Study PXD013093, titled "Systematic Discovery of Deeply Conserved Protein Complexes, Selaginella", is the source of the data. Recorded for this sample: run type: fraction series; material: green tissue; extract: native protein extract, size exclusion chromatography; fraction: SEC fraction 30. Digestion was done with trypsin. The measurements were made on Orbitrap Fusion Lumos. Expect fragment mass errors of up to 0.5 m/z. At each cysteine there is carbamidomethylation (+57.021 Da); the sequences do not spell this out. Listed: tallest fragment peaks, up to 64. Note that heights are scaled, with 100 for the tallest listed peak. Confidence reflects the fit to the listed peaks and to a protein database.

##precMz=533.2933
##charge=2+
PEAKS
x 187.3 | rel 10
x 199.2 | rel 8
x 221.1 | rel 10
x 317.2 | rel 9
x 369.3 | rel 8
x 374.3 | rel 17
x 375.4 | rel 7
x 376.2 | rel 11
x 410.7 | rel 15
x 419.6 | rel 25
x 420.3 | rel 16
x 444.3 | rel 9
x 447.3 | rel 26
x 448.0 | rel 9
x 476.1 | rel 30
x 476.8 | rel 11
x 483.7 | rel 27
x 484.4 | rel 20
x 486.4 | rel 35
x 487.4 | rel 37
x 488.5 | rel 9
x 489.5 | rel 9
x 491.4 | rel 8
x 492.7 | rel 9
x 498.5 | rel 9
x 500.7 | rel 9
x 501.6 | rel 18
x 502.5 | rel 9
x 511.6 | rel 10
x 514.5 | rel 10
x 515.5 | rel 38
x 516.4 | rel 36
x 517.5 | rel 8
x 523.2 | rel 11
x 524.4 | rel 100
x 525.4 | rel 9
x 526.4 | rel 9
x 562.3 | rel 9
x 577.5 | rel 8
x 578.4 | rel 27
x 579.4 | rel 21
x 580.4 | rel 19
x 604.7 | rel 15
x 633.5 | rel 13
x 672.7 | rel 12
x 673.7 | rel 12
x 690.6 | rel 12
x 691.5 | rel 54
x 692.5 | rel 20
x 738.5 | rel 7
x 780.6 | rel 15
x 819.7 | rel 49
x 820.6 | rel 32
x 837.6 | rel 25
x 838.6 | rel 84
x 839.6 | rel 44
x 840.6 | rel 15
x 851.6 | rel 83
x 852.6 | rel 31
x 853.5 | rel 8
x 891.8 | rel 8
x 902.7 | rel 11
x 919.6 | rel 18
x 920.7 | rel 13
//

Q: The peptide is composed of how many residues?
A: Length: 10 residues.

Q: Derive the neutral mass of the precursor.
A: Mass (neutral) 1064.572 Da, computed as (m/z − 1.00728) × 2.

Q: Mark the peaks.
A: 487.4 = y5, 672.7 = y7, 819.7 = y8, 919.6 = b9, 376.2 = b3-H2O, 491.4 = b4-NH3, 524.4 = p-H2O++, 488.5 = y5 isotope, 820.6 = y8 isotope, 920.7 = b9 isotope

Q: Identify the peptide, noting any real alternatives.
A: VFM[Oxidation]NAGLAVK
Certainty: 98%